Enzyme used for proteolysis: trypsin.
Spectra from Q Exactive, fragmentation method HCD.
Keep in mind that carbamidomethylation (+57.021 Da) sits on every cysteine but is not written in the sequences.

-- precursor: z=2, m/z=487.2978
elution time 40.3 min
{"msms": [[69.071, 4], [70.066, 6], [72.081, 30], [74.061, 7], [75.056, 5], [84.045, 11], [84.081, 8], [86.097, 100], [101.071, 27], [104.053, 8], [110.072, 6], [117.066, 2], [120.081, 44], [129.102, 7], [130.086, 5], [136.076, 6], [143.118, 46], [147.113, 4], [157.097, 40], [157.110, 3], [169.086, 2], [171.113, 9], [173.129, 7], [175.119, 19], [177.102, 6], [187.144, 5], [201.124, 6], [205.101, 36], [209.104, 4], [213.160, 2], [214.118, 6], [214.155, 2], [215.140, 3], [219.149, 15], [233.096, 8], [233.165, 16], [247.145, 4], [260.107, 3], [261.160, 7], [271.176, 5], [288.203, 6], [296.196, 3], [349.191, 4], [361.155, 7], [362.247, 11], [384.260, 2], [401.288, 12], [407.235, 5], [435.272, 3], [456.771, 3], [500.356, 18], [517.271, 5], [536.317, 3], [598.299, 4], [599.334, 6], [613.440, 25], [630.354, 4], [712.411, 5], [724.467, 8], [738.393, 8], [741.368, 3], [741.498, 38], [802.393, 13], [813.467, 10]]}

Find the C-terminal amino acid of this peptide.
Arginine (R).

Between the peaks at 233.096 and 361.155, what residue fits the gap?
Observed 128.059, residue mass 128.059, matched to glutamine (Q).

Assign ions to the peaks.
{"imm(V)": 72.081, "a1": 74.061, "imm(Q-NH3)": 84.045, "imm(L/I)": 86.097, "imm(Q)": 101.071, "imm(M)": 104.053, "y1-H2O": 157.110, "y1": 175.119, "a2": 205.101, "internal LV": 213.160, "b2": 233.096, "internal MQ": 260.107, "y2-NH3": 271.176, "y2": 288.203, "b3": 361.155, "y3-NH3": 384.260, "y3": 401.288, "y4": 500.356, "y5": 613.440, "y6-NH3": 724.467, "y6": 741.498}

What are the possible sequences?
1. TMQLVLLR (99%)

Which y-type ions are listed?
y1, y2, y3, y4, y5 and y6.

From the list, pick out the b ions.
b2 and b3.

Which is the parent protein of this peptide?
2,3-bisphosphoglycerate-dependent phosphoglycerate mutase (gpmA, E6MHG1, Pseudoramibacter alactolyticus), residues 2 to 9.

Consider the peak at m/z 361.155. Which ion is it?
The peak at m/z 361.155 is b3: the first 3 residues (TMQ), charge 1+.